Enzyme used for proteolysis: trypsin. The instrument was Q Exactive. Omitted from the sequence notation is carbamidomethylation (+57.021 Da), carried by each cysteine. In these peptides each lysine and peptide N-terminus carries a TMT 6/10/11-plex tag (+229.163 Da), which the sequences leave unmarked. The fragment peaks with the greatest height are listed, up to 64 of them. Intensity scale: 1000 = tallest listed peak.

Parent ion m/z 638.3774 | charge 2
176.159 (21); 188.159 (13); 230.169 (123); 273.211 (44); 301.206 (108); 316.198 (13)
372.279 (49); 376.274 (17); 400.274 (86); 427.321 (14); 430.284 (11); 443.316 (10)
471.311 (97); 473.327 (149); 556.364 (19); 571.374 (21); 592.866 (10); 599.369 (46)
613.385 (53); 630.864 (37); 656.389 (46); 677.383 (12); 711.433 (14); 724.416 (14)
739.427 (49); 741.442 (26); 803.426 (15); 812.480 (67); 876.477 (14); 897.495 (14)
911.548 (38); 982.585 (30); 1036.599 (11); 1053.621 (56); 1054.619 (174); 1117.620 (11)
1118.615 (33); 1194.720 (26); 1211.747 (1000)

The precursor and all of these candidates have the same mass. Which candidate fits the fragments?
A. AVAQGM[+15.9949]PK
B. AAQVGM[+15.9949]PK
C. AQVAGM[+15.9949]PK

Choice A, AVAQGM[+15.9949]PK. Counting the matched b and y ions gives 10 for A, 7 for B and 7 for C.

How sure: 99%
Peak labels: {"y1": 376.274, "y2": 473.327, "y4": 677.383, "y6": 876.477, "b1": 301.206, "b2": 400.274, "b3": 471.311, "b4": 599.369, "b5": 656.389, "b6": 803.426, "y3-CH4SO": 556.364, "y4-CH4SO": 613.385, "y5-CH4SO": 741.442, "y6-CH4SO": 812.480, "y7-CH4SO": 911.548, "b6-CH4SO": 739.427, "a1": 273.211, "a2": 372.279, "a3": 443.316, "a4": 571.374, "tag ion": 230.169}